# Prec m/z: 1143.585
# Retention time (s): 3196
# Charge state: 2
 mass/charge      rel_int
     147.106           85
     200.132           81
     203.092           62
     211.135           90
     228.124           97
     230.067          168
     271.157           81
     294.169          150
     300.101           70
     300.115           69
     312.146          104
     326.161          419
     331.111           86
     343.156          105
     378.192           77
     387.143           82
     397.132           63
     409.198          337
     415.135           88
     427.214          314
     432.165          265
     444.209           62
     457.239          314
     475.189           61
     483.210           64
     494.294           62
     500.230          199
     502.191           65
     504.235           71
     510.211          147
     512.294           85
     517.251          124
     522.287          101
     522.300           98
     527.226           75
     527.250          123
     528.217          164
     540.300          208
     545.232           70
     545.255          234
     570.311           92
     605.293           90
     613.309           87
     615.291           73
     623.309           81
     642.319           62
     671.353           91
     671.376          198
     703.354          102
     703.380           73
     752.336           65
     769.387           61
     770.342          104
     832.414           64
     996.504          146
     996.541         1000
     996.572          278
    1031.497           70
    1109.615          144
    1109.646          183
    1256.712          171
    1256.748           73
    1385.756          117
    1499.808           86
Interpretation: TTDNLLENEFLPLDTIYFK
Estimated probability: 0.65
Next best: TTDNLLENEFLPLDTLYFK [0.20]
These differ only by I and L, which have the same mass.
Fragment matches (best match): 996.541 is y8, 457.239 is y3, 432.165 is b4, 545.255 is b5, 540.300 is int PLDTI, 671.376 is y5, 1256.712 is y10, 1109.615 is y9, 527.250 is b5-18, 1385.756 is y11, 770.342 is b7-17, 300.115 is b3-18, 444.209 is int TDNL, 769.387 is b7-18

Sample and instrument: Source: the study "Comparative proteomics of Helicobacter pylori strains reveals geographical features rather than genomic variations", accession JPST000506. Recorded for this sample: organism: Helicobacter pylori. Protein digestion was performed with trypsin.